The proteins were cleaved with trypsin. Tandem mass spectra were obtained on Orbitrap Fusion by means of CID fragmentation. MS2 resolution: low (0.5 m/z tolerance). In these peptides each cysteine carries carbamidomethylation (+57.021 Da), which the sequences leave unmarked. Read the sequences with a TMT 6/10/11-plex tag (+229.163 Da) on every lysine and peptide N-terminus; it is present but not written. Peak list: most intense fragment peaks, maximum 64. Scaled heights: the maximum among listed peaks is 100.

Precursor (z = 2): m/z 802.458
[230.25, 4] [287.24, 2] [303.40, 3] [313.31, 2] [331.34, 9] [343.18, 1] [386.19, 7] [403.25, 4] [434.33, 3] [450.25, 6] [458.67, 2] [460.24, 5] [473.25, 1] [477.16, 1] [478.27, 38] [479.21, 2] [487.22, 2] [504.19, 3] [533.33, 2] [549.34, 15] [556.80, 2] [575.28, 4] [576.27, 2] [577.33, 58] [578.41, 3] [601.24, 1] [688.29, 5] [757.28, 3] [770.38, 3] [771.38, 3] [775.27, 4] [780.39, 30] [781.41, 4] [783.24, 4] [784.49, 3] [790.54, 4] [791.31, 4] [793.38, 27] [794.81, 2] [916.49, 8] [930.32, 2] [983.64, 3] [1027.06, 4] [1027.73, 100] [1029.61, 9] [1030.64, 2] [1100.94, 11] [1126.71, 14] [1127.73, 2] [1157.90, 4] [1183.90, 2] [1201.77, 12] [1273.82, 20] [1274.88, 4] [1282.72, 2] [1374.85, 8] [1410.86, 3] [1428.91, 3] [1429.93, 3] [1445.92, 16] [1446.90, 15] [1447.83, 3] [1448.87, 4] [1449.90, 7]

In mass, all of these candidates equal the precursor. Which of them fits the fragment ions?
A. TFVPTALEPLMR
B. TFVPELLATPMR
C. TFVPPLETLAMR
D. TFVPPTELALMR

B (TFVPELLATPMR).

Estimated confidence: almost certain
Marked peaks: {"403.25": "y3", "504.19": "y4", "575.28": "y5", "688.29": "y6", "1027.73": "y9", "1126.71": "y10", "1273.82": "y11", "331.34": "b1", "478.27": "b2", "577.33": "b3", "916.49": "b6", "1029.61": "b7", "1100.94": "b8", "1201.77": "b9", "386.19": "y3-NH3", "784.49": "y7-NH3", "460.24": "b2-H2O", "1183.90": "b9-H2O", "303.40": "a1", "450.25": "a2", "549.34": "a3", "793.38": "parent-H2O 2+", "479.21": "b2 isotope", "576.27": "y5 isotope", "578.41": "b3 isotope", "1030.64": "b7 isotope", "1127.73": "y10 isotope", "1274.88": "y11 isotope"}